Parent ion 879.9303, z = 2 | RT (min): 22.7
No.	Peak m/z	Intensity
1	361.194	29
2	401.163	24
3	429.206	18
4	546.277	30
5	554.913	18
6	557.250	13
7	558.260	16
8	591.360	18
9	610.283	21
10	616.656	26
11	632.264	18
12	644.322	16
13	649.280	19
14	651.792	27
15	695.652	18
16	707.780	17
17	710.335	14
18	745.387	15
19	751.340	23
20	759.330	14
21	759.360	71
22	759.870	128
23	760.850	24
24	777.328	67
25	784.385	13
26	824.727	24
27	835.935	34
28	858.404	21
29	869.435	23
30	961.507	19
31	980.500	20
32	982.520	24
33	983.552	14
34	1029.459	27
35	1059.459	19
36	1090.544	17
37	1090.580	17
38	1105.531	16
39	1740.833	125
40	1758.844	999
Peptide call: AGIPESDKAIQC(+57.02)EANR - 0.90
PTMs: carbamidomethylation on C12
Molecular formula: C71H119N23O27S
Precursor mass error: +5.3 ppm
Bonds covered: 4 of 15
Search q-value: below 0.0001
Protein match: Ribonuclease T2 (CCNA_00030, A0A0H3C3L9)
Location: 73-88
Protein's organism: Caulobacter vibrioides
Fragment ions: 649.280 [y5], 777.328 [y6], 759.360 [y13 2+], 869.435 [b9], 982.520 [b10], 759.330 [y6-H2O], 1758.844 [parent]

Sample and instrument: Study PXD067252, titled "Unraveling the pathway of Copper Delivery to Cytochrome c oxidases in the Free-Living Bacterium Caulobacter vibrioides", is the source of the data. The sample derives from Caulobacter vibrioides NA1000. The enzyme used for digestion was trypsin. The instrument used was timsTOF Pro.